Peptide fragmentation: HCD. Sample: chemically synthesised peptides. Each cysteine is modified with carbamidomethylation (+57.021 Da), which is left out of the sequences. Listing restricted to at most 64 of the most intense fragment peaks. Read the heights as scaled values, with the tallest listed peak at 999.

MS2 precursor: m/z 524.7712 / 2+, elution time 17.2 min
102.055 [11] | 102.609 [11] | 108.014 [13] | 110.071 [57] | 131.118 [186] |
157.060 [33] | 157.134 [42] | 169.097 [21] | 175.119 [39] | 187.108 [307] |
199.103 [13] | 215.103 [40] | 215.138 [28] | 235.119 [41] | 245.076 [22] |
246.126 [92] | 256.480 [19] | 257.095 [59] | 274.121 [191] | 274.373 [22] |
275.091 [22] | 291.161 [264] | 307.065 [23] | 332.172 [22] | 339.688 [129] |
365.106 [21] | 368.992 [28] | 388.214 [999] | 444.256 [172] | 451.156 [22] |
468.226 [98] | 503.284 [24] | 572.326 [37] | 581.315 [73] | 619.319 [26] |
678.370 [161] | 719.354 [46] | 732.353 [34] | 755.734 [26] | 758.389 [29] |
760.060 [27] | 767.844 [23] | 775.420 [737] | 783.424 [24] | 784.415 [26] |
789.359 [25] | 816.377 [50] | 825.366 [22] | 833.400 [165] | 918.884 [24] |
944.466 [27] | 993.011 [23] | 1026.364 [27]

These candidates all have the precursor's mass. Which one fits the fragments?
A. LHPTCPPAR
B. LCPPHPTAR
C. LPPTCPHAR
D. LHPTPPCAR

(B)

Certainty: 99%
Peak identities:
110.071 imm H
175.119 y1
235.119 int PH
246.126 a2
274.121 b2
291.161 y5^2+
332.172 int PPH
339.688 y6^2+
388.214 y7^2+
444.256 y4
468.226 b4
581.315 y5
678.370 y6
758.389 y7-NH3
775.420 y7